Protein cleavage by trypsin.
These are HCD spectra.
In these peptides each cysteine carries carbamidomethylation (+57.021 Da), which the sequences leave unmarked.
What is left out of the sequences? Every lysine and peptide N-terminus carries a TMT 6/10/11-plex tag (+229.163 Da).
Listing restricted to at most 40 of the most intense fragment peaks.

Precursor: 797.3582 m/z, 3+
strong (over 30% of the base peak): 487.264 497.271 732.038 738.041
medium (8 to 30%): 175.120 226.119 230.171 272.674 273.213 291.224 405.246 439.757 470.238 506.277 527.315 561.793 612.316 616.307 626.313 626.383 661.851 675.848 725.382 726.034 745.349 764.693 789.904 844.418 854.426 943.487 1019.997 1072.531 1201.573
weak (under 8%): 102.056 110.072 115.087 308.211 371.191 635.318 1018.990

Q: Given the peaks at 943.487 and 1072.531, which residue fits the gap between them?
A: The spacing of 129.044 matches glutamate (E), whose residue mass is 129.043.

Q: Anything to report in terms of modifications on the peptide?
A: Yes. Mods: phosphorylation on S6 and phosphorylation on S7.

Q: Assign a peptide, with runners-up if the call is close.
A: ASRVPS[Phospho]S[Phospho]DEEVVEEPQSR
Probability correct: 99%

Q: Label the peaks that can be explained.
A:
| m/z | ion |
|---|---|
| 175.120 | y1 +R |
| 487.264 | y4 +PQS |
| 616.307 | y5 +E |
| 745.349 | y6 +E |
| 844.418 | y7 +V |
| 943.487 | y8 +V |
| 1072.531 | y9 +E |
| 1201.573 | y10 +E |
| 272.674 | b3++ +ASR |
| 470.238 | y4-NH3 |
| 527.315 | b3-NH3 |
| 626.383 | b4-NH3 |
| 405.246 | b6-H3PO4++ |
| 273.213 | a1 |
| 764.693 | prec-H3PO4+++ |
| 102.056 | imm. E |
| 230.171 | intact tag |